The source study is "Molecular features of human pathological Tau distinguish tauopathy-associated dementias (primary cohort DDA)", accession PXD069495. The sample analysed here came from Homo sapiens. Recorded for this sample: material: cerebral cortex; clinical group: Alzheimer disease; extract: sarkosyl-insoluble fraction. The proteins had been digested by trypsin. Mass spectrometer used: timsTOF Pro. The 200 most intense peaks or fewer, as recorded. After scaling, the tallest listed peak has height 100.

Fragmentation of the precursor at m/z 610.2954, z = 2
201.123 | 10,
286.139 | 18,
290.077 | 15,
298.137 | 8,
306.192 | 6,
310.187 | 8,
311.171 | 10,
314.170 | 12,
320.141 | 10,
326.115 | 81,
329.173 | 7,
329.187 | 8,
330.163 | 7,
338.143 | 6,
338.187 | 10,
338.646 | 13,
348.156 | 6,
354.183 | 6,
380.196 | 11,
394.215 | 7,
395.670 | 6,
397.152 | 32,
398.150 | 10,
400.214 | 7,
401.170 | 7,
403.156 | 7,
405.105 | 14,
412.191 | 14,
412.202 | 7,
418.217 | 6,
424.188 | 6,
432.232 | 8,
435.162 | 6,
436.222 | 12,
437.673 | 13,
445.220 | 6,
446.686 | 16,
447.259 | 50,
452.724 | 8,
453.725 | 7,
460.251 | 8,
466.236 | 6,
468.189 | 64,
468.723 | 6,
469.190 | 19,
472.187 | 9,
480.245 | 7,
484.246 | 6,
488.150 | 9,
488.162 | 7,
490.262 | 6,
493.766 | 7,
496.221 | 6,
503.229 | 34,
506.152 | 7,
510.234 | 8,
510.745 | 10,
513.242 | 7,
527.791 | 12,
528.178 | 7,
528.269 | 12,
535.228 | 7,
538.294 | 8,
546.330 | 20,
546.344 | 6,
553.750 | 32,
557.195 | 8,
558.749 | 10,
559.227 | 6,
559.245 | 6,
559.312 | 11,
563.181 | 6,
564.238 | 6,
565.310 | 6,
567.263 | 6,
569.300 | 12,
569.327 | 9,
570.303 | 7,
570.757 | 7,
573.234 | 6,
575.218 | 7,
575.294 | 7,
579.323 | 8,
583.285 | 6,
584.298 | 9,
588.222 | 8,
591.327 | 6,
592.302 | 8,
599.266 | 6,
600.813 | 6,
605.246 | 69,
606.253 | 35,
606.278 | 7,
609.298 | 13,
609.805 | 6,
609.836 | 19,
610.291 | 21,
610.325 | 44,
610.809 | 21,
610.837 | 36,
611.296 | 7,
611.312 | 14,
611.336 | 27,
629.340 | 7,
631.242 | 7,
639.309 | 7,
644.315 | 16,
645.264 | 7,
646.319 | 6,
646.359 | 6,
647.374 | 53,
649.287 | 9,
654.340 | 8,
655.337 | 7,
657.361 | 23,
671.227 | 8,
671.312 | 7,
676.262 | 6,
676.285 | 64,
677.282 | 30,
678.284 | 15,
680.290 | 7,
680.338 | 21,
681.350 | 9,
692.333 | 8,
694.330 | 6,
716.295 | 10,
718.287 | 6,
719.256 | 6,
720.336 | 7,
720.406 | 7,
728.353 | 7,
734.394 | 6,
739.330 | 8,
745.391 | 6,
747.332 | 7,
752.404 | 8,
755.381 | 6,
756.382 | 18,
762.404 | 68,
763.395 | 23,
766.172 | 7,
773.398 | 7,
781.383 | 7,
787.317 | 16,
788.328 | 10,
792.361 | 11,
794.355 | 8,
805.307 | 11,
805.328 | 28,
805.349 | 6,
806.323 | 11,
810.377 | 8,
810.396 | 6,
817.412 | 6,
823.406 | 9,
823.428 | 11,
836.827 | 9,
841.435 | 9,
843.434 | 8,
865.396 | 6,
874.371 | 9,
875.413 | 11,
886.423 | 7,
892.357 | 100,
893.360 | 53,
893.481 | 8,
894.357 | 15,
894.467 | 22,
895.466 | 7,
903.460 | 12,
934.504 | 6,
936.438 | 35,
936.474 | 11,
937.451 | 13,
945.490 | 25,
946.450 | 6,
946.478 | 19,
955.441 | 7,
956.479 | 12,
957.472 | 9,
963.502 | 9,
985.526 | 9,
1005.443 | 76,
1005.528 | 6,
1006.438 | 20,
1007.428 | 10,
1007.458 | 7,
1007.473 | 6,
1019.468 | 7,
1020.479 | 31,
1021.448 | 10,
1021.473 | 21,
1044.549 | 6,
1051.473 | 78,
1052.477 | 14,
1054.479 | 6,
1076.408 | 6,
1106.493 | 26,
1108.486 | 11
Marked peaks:
y2 326.115
y6 2+ 338.646
y3 397.152
y8-H2O 2+ 437.673
y8 2+ 446.686
y4 468.189
y4 M+1 469.190
y9 2+ 503.229
y10 2+ 553.750
y5-NH3 588.222
y5 605.246
y5 M+1 606.253
prec 2+ 610.291
y6 676.285
y6 M+1 677.282
y6 M+2 678.284
b7-H2O 734.394
b7 752.404
y7-H2O 787.317
y7 805.328
b8 823.428
y8 892.357
y8 M+1 893.360
y8 M+2 894.357
b9 894.467
b9 M+1 895.466
y9 1005.443
y10 1106.493
Match: LTLSEAHAAC[Trioxidation]R (probable, 90%)
Mods: trioxidation on C10
Formula: C48H82N16O19S
Theoretical neutral mass: 1218.5663 Da
Intensity explained: 33%
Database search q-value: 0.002
Source protein: Hyaluronan and proteoglycan link protein 2 (HAPLN2, Q9GZV7)
Residues: 256-266
Species: Homo sapiens
Measured neutral mass: 1218.576 Da